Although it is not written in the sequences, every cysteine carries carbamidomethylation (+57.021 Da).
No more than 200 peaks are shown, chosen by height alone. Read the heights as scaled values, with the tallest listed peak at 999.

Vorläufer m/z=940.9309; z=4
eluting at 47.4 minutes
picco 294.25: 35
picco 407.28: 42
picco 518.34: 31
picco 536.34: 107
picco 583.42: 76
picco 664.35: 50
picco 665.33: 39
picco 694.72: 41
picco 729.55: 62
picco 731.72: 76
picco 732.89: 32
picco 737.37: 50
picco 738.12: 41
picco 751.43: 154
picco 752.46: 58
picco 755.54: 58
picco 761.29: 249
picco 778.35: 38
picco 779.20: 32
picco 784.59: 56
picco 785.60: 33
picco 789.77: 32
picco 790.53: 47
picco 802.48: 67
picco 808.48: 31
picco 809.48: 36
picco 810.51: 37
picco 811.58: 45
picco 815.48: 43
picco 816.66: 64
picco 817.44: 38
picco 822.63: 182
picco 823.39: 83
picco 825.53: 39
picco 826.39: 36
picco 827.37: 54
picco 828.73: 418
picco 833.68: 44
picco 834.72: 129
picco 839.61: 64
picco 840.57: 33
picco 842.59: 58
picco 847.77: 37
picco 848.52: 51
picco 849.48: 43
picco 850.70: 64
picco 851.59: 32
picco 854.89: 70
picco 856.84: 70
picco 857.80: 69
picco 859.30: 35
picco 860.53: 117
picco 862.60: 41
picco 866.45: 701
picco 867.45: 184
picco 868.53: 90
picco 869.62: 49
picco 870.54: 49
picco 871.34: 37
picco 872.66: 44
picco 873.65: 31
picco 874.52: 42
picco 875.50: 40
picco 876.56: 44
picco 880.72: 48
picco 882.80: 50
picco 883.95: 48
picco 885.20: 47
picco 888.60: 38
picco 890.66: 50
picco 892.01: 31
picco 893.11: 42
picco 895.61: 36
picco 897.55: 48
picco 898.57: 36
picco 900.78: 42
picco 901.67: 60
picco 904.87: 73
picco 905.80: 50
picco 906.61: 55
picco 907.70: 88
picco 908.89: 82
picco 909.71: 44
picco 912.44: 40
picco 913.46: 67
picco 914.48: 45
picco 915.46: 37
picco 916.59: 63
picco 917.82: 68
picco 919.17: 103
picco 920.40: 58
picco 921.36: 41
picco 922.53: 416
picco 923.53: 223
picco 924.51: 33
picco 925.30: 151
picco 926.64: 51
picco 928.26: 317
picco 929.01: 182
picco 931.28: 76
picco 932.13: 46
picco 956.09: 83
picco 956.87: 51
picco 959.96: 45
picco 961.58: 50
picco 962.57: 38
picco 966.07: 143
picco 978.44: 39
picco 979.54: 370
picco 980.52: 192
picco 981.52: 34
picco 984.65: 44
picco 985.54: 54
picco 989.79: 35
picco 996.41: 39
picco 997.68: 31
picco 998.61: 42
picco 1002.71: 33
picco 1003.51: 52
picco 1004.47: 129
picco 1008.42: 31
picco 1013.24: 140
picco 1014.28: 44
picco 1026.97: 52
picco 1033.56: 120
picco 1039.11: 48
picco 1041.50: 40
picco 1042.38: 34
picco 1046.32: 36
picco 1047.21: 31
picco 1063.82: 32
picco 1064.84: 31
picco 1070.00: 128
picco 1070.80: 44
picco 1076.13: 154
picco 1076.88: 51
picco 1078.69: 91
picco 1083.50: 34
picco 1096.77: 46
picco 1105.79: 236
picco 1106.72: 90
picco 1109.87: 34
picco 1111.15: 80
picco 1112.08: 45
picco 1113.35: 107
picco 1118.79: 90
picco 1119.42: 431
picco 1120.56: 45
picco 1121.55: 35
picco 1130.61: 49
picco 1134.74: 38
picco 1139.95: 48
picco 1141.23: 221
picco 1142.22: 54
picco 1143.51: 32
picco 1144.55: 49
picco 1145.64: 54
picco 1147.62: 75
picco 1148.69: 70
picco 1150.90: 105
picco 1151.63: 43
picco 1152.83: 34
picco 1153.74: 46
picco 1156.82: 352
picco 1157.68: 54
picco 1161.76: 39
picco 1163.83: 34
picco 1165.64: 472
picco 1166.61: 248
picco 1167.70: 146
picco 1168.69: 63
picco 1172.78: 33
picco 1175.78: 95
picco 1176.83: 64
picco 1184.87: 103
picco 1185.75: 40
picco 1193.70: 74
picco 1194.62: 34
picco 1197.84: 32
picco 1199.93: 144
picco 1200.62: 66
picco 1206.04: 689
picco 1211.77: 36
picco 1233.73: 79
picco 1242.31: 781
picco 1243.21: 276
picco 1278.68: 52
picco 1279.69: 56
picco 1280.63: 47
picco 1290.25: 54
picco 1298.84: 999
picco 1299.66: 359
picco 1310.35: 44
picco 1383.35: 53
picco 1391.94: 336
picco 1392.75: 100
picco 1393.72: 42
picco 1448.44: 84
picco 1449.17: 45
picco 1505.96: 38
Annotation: 294.25 = y2; 407.28 = y3; 536.34 = y4; 664.35 = y5; 751.43 = y6; 752.46 = y6 isotope; 761.29 = b21(3+); 828.73 = b23(3+); 866.45 = y7; 867.45 = y7 isotope; 928.26 = b25(3+); 956.09 = b17(2+); 966.07 = b26(3+); 979.54 = y8; 980.52 = y8 isotope; 1013.24 = b18(2+); 1076.13 = b29(3+); 1105.79 = b20(2+); 1141.23 = b21(2+); 1156.82 = b31(3+); 1165.64 = y9; 1166.61 = y9 isotope; 1175.78 = b22-H2O(2+); 1184.87 = b22(2+); 1242.31 = b23(2+); 1278.68 = y10; 1298.84 = b24(2+); 1391.94 = b25(2+); 1448.44 = b26(2+)
Interpretation: YVTEGCHTMIHQPEGGLNGQASDIWIDSQEIM[Oxidation]K
ID confidence: confident, 99%
Alternative assignments: -
Modifications: oxidation on M32; Elemental formula: C160H246N44O55S3; Intensity explained: 39%; Backbone bonds with an ion: 14 of 32; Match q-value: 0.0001; Source protein: ATP-dependent Clp protease proteolytic subunit (clpP, P42380); Species: Chlamydomonas reinhardtii; Precursor neutral mass: 3759.694 Da; Order not shown by the fragments: Y1-L17, G19-Q20, M32-K33

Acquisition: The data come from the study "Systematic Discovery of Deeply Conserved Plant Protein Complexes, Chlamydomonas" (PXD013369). The sample was taken from Chlamydomonas reinhardtii. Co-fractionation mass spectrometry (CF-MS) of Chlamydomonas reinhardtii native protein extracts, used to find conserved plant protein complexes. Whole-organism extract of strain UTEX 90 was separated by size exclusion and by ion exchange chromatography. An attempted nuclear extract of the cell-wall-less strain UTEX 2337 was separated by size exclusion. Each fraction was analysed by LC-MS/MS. The sample: run type: fraction series; material: whole cells; fraction: 50. The protease here was trypsin. The method of fragmentation was CID. Fragment tolerance: 0.5 m/z.